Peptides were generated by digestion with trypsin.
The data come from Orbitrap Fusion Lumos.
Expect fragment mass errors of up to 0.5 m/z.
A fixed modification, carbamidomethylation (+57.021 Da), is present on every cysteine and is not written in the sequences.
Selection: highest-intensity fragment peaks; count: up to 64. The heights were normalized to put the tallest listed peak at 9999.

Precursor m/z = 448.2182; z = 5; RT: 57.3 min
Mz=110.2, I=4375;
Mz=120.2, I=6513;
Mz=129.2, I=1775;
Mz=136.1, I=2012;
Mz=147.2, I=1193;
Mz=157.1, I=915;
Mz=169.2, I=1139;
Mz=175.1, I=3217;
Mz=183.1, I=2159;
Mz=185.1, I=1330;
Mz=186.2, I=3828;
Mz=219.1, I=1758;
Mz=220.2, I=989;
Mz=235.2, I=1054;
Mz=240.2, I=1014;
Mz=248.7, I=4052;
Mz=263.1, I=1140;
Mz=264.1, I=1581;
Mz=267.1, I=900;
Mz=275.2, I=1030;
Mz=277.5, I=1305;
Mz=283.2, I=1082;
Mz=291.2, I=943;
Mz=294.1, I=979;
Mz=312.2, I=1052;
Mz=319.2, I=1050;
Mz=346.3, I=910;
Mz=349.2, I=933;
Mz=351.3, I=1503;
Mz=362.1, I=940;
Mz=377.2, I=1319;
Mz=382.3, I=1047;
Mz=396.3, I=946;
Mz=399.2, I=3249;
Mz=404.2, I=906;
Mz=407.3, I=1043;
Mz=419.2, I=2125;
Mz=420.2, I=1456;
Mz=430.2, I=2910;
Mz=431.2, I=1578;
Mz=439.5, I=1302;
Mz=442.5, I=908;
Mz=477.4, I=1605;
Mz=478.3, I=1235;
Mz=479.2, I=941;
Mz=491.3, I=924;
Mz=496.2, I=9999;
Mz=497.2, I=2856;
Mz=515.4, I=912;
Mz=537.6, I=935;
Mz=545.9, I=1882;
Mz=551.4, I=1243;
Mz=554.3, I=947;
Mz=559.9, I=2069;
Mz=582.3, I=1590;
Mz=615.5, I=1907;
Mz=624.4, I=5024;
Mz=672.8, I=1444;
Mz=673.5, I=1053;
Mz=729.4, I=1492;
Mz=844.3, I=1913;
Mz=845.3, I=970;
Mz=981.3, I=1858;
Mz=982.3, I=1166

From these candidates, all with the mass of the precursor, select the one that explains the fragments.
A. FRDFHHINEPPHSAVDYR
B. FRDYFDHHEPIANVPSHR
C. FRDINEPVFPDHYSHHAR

Pick B, FRDYFDHHEPIANVPSHR.

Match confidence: near certain, 99%
What each peak is:
mz,ion
110.2,imm H
120.2,imm F
136.1,imm Y
175.1,y(1)
248.7,y(4)²⁺
312.2,y(2)
399.2,y(3)
419.2,b(3)
491.3,b(7)²⁺
496.2,y(4)
497.2,y(4)+i
554.3,a(4)
559.9,b(8)²⁺
582.3,b(4)
624.4,b(9)²⁺
672.8,b(10)²⁺
729.4,b(11)²⁺ or b(5)
844.3,b(6)
845.3,b(6)+i
981.3,b(7)
982.3,b(7)+i